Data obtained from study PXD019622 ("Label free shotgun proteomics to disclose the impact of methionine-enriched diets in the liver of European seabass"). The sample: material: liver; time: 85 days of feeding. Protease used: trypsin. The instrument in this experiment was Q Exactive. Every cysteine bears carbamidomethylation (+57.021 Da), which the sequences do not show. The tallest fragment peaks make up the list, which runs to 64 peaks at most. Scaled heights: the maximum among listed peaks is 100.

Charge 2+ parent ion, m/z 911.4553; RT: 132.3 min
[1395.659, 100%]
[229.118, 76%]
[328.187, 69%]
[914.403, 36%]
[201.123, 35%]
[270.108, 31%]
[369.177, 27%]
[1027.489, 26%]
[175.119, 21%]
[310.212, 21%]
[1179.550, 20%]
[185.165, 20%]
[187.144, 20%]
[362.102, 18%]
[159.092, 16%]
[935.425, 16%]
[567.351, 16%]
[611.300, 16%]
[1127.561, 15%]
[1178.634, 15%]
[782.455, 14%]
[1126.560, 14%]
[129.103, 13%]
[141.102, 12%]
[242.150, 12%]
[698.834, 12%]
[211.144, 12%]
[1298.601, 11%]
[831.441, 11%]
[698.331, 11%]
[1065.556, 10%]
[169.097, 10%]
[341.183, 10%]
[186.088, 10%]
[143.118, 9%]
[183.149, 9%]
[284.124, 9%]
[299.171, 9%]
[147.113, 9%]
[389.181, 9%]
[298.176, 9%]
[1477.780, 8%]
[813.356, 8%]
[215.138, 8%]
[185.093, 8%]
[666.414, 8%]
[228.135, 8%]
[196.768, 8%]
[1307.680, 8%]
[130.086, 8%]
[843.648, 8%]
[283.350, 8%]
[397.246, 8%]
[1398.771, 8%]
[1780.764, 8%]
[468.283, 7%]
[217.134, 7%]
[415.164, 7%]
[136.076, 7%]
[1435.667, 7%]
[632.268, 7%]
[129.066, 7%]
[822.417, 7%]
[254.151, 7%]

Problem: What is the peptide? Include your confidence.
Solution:
#1 DLVVPGDVITSDTGFMR 0.99

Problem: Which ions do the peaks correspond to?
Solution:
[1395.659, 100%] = y_13
[229.118, 76%] = b_2
[328.187, 69%] = b_3
[914.403, 36%] = y_8
[201.123, 35%] = a_2
[270.108, 31%] = internal PGD
[369.177, 27%] = internal VPGD
[1027.489, 26%] = y_9
[175.119, 21%] = y_1
[310.212, 21%] = ?
[1179.550, 20%] = ?
[185.165, 20%] = ?
[187.144, 20%] = internal IT-CO
[362.102, 18%] = ?
[159.092, 16%] = ?
[935.425, 16%] = ?
[567.351, 16%] = ?
[611.300, 16%] = y_5
[1127.561, 15%] = y_10+i
[1178.634, 15%] = ?
[782.455, 14%] = ?
[1126.560, 14%] = y_10
[129.103, 13%] = ?
[141.102, 12%] = ?
[242.150, 12%] = ?
[698.834, 12%] = y_13^2+i
[211.144, 12%] = ?
[1298.601, 11%] = y_12
[831.441, 11%] = ?
[698.331, 11%] = y_13^2
[1065.556, 10%] = ?
[169.097, 10%] = ?
[341.183, 10%] = ?
[186.088, 10%] = ?
[143.118, 9%] = ?
[183.149, 9%] = ?
[284.124, 9%] = ?
[299.171, 9%] = ?
[147.113, 9%] = ?
[389.181, 9%] = ?
[298.176, 9%] = ?
[1477.780, 8%] = ?
[813.356, 8%] = y_7
[215.138, 8%] = internal IT
[185.093, 8%] = ?
[666.414, 8%] = ?
[228.135, 8%] = ?
[196.768, 8%] = ?
[1307.680, 8%] = ?
[130.086, 8%] = ?
[843.648, 8%] = ?
[283.350, 8%] = ?
[397.246, 8%] = ?
[1398.771, 8%] = ?
[1780.764, 8%] = ?
[468.283, 7%] = ?
[217.134, 7%] = ?
[415.164, 7%] = ?
[136.076, 7%] = ?
[1435.667, 7%] = ?
[632.268, 7%] = ?
[129.066, 7%] = ?
[822.417, 7%] = ?
[254.151, 7%] = internal VPG

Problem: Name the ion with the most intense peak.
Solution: The ion y_13 accounts for m/z 1395.659: the last 13 residues (PGDVITSDTGFMR), charge 1+.

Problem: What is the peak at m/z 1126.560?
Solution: The ion y_10 gives the peak at m/z 1126.560; it corresponds to the last 10 residues (VITSDTGFMR), charge 1+.

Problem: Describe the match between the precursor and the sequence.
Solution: By calculation the m/z is 911.4562, which means an error of -1.0 ppm.